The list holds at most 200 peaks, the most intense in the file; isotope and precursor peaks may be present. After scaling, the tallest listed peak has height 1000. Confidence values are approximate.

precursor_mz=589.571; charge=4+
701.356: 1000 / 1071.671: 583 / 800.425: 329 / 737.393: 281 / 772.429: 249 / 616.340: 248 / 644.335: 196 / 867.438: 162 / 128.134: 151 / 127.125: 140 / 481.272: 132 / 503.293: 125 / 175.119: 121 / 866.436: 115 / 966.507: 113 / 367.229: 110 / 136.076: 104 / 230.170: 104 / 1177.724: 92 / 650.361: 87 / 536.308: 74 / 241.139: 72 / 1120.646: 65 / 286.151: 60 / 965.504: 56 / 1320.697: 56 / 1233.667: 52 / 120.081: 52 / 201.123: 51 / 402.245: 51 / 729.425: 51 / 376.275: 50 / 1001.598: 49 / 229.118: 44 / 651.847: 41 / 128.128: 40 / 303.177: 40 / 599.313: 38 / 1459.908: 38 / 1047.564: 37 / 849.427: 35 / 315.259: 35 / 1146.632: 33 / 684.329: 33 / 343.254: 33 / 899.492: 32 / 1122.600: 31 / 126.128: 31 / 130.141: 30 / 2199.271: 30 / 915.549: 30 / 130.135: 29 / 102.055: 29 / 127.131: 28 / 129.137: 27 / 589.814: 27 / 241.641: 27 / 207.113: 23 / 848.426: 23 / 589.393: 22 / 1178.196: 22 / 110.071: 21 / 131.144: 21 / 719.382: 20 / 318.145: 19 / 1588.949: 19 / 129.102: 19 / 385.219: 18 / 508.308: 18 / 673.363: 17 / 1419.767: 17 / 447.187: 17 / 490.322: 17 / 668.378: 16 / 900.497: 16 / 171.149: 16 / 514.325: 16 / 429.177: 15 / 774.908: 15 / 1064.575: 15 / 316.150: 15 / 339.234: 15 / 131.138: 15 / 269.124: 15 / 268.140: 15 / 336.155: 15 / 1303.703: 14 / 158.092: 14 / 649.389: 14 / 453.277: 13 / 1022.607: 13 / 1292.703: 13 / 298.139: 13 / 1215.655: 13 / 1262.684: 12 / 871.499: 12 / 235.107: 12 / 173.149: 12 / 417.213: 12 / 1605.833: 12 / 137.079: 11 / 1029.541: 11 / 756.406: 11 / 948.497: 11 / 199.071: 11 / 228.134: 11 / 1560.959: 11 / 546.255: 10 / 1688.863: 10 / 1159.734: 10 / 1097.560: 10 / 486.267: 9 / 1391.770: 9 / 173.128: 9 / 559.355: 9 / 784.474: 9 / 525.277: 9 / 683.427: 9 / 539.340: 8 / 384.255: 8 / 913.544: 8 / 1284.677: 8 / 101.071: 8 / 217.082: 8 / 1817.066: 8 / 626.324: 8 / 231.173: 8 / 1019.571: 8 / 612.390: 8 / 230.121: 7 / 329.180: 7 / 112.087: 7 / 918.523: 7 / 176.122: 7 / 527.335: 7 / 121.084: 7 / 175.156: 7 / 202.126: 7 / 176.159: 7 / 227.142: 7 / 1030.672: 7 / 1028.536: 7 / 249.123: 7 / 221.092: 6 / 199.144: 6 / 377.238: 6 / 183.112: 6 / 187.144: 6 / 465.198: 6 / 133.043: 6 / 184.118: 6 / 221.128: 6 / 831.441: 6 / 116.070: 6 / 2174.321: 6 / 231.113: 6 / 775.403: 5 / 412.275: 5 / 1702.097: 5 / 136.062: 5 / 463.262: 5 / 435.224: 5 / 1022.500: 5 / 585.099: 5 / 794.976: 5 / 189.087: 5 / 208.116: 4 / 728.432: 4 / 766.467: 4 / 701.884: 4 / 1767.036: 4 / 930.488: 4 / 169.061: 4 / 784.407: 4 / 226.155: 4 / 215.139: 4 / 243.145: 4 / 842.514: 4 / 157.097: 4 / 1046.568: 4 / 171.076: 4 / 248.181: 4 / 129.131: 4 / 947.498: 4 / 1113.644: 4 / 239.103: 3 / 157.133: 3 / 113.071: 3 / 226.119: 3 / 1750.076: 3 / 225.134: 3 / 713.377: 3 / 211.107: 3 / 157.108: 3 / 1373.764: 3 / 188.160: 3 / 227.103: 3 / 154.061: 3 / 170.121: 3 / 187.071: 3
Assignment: (tmt)-K(tmt)GNC(cam)EVSSVEGTLC(cam)K(tmt)
Confidence: strong
Calculated monoisotopic mass: 2354.2543 Da; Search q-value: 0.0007; Measured neutral mass: 2354.255 Da
Peak labels:
128.134: tag reporter
127.125: tag reporter
230.170: intact tag
536.308: y_2
1320.697: b_8
1233.667: b_7
376.275: y_1
651.847: b_8-H2O++
128.128: tag reporter
1047.564: b_5
1146.632: b_6
1122.600: y_8
126.128: tag reporter
130.141: tag reporter
130.135: tag reporter
102.055: imm. E
127.131: tag reporter
129.137: tag reporter
131.144: tag reporter
719.382: y_11++
1419.767: b_9
774.908: b_10++
131.138: tag reporter
649.389: y_3
1292.703: a_8
1215.655: b_7-H2O
1605.833: b_11
1688.863: b_12-H2O
1391.770: a_9
231.173: intact tag 13C
1019.571: a_5
918.523: b_4
133.043: imm. C(cam)
775.403: b_10++ 13C
129.131: tag reporter

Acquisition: The sample comes from Homo sapiens. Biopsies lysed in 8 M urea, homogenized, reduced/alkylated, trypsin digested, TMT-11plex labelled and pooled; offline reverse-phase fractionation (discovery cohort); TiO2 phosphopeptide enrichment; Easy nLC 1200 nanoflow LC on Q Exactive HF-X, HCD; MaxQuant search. Sample conditions: material: esophageal biopsy; multiplexed: Barrett's esophagus, paired adjacent normal and non-Barrett's control biopsies. Protease for the digest: trypsin. Measurements were performed with Q Exactive HF-X as the instrument. Fragment peaks have been charge-reduced to 1+ wherever their charge could be determined.